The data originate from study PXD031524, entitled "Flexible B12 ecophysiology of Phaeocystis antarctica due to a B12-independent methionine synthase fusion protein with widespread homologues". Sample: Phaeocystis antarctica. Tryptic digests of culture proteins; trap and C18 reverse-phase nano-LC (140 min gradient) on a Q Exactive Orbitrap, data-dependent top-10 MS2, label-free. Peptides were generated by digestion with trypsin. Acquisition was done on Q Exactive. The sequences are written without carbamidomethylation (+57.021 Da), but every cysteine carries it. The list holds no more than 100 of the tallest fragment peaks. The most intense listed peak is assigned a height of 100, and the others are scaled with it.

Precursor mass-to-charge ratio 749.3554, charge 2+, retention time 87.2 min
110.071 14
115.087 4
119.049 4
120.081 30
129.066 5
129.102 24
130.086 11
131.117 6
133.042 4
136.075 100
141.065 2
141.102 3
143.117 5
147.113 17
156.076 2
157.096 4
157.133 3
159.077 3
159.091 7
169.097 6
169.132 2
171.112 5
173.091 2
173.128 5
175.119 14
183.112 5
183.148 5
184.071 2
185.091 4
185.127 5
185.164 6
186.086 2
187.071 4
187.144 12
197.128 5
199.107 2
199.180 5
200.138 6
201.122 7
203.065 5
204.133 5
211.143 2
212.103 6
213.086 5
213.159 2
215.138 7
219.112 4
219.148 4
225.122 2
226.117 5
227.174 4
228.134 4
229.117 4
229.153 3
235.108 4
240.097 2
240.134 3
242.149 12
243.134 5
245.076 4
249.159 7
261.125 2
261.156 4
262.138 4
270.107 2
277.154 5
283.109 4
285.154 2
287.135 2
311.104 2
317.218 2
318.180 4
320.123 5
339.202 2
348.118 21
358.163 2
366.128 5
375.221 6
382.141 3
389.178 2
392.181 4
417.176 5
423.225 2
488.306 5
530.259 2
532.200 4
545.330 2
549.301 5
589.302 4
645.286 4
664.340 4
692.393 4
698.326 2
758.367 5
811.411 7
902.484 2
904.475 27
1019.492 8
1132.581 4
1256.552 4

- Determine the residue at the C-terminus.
  The residue is lysine (K).

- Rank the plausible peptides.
  1. DSYLDPDGFLLDK - secure

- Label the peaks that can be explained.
  Y immonium 136.075 | F immonium 120.081 | y8 904.475 | y1-H2O 129.102 | b3-H2O 348.118 | y1 147.113 | y1-NH3 130.086 | y9 1019.492 | y3 375.221 | b3 366.128 | internal DGF 320.123 | y4 488.306 | b2 203.065 | internal PDGF 417.176 | y2 262.138 | internal YLD 392.181 | y10 1132.581 | internal GFL 318.180 | y6 692.393 | internal PDG 270.107 | internal PDGFL 530.259

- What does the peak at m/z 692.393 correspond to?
  The ion y6 accounts for m/z 692.393: the last 6 residues (GFLLDK), charge 1+.

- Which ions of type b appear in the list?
  b2 and b3.